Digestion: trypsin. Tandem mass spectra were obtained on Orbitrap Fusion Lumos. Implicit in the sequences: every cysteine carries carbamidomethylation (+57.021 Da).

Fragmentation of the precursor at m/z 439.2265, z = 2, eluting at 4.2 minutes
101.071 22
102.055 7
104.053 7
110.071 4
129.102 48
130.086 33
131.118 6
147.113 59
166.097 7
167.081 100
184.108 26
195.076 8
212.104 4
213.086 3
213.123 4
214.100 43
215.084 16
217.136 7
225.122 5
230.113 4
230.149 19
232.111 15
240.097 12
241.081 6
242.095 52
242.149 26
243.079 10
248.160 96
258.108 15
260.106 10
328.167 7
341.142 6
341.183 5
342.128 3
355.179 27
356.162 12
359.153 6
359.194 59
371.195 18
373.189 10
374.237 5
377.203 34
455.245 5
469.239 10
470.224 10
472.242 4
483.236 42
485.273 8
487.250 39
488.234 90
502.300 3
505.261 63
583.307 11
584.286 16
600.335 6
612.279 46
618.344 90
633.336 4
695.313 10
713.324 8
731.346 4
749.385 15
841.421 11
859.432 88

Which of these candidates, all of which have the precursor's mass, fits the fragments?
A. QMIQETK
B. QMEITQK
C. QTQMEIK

Best fit: A
A count of matched b and y ions gives 8 for A, 5 for B and 4 for C.

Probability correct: 99%
Labelled peaks:
a1 101.071
immonium E 102.055
immonium M 104.053
y1-H2O 129.102
y1-NH3 130.086
y1 147.113
int QE-CO 230.113
y2-H2O 230.149
a2 232.111
int QE-H2O 240.097
b2-H2O 242.095
int IQ 242.149
b2-NH3 243.079
y2 248.160
int QE 258.108
b2 260.106
b3-H2O 355.179
b3-NH3 356.162
int QET 359.153
y3-H2O 359.194
b3 373.189
y3 377.203
int IQET 472.242
b4-H2O 483.236
y4-H2O 487.250
y4-NH3 488.234
y4 505.261
y5-H2O 600.335
b5-H2O 612.279
y5 618.344
b6-H2O 713.324
y6 749.385